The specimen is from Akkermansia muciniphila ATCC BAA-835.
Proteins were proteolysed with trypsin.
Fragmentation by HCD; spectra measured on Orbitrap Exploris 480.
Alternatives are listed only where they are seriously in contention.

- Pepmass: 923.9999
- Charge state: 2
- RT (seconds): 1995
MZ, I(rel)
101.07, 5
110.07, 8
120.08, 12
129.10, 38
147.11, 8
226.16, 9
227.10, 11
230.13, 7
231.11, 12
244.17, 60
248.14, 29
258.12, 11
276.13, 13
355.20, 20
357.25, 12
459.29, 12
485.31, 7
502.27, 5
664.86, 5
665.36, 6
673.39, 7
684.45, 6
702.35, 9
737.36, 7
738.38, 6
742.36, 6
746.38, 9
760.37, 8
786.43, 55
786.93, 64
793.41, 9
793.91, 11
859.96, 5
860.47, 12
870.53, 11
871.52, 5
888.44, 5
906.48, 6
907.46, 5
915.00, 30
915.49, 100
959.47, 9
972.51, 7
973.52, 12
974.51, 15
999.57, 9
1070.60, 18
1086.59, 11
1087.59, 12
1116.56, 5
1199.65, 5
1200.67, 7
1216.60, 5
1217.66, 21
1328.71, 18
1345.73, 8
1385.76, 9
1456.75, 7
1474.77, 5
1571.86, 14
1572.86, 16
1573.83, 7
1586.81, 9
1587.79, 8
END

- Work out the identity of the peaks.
  147.11 is y1; 244.17 is y2; 357.25 is y3; 485.31 is y4; 999.57 is y8; 1070.60 is y9; 1217.66 is y10; 673.39 is y11²⁺; 1571.86 is y13; 786.43 is y13²⁺; 859.96 is y14²⁺; 276.13 is b2; 129.10 is y1-H2O; 226.16 is y2-H2O; 1199.65 is y10-H2O; 258.12 is b2-H2O; 760.37 is b6-NH3; 959.47 is b8-H2O; 737.36 is b12-NH3²⁺; 1586.81 is b13-NH3; 793.41 is b13-H2O²⁺; 793.91 is b13-NH3²⁺; 101.07 is a1; 248.14 is a2; 915.00 is parent-H2O²⁺; 915.49 is parent-NH3²⁺; 227.10 is internal-PE; 355.20 is internal-PEK; 702.35 is internal-PEKFAE; 120.08 is Imm-F; 786.93 is y13²⁺+i; 1572.86 is y13+i

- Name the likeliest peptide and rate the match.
  QFPEKFAEWAKQLPK (confidence 0.99)

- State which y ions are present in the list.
  y1, y2, y3, y4, y8, y9, y10, y11, y13 and y14.

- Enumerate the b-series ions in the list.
  b2.